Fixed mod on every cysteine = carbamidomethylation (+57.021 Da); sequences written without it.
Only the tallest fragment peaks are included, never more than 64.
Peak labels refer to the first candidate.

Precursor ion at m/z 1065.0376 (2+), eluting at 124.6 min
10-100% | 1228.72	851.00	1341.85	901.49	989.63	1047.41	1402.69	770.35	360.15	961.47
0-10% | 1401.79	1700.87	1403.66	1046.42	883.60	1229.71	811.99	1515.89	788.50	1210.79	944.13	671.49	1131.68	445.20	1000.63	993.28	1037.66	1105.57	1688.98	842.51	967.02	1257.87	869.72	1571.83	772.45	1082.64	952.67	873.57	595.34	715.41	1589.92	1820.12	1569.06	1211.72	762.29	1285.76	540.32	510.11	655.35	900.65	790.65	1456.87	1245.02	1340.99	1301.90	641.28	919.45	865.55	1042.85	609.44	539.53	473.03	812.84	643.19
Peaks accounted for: 540.32 (y4), 790.65 (y6), 961.47 (y8), 1131.68 (y10), 1228.72 (y11), 1341.85 (y12), 671.49 (y12++), 1456.87 (y13), 1700.87 (y15), 851.00 (y15++), 944.13 (y17++), 1000.63 (y18++), 788.50 (b7), 901.49 (b8), 1589.92 (b15), 1688.98 (b16), 1820.12 (b17), 772.45 (y6-H2O), 1210.79 (y11-H2O), 655.35 (b6-H2O), 770.35 (b7-H2O), 883.60 (b8-H2O), 1037.66 (b10-H2O), 1571.83 (b15-H2O), 873.57 (a8), 1229.71 (y11 isotope)
Matches:
1) ELGEPFDIPGIGNHIVMYK - firm, 99%
Formula: C98H149N23O28S | Theoretical neutral mass: 2128.0663 Da | Precursor mass error: -2.7 ppm | Intensity explained: 63% | Backbone bonds with an ion: 12 of 18 | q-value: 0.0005 | From protein: Uncharacterized N-acetyltransferase YitI (yitI, O06744) | Measured neutral mass: 2128.061 Da

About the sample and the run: Source species: Bacillus subtilis subsp. subtilis str. 168. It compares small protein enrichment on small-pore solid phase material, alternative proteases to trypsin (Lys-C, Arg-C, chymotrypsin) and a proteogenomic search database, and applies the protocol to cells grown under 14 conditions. Sample conditions: strain: 168 trp+; material: cells; extract: trypsin digest; method: LTQ Orbitrap Elite, CID. The digesting enzyme was trypsin. Fragmentation by CID. The fragment scans are low resolution (about ±0.5 m/z).